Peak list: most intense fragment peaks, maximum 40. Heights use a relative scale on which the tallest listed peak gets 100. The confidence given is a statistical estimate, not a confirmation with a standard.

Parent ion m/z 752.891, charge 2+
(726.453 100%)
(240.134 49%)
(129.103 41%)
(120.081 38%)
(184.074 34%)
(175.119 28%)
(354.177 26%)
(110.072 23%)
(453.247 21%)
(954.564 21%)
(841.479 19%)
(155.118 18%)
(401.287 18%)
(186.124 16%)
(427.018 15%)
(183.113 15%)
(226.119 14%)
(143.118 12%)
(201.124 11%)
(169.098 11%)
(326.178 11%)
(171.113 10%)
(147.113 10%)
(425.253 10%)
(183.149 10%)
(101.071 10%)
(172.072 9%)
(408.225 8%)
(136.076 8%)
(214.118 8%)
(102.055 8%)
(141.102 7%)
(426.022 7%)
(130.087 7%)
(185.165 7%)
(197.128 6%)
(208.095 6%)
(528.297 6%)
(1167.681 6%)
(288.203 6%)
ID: S[Phospho]LGNVIDPLDIIR
Confidence: very high, 99%
Lower-ranked matches: none
Mods: phosphorylation on S1
Molecular formula: C63H110N17O23P
Calculated mass: 1503.7698 Da
Intensity explained: 53%
Bond coverage: 7 of 12
Fragment annotation: 143.118 is int LG-CO | 171.113 is int LG | 172.072 is int GN | 175.119 is y1+ | 183.113 is b2-H3PO4+ | 186.124 is int NV-CO | 214.118 is int NV | 240.134 is b3-H3PO4+ | 288.203 is y2+ | 354.177 is b4-H3PO4+ | 401.287 is y3+ | 453.247 is b5-H3PO4+ | 726.453 is y6+ | 841.479 is y7+ | 954.564 is y8+ | 1167.681 is y10+

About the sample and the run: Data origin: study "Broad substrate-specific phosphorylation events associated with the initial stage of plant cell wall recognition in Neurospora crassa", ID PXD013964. The analysed material came from Neurospora crassa. Sample conditions: strain: FGSC 2489; genotype: wild type; medium: Vogel's salts, pre-grown on 2% sucrose; treatment: D-xylose; dose: 2 mM; time: 2 minute; extract: IMAC phosphopeptide enrichment. Data acquired on Q Exactive.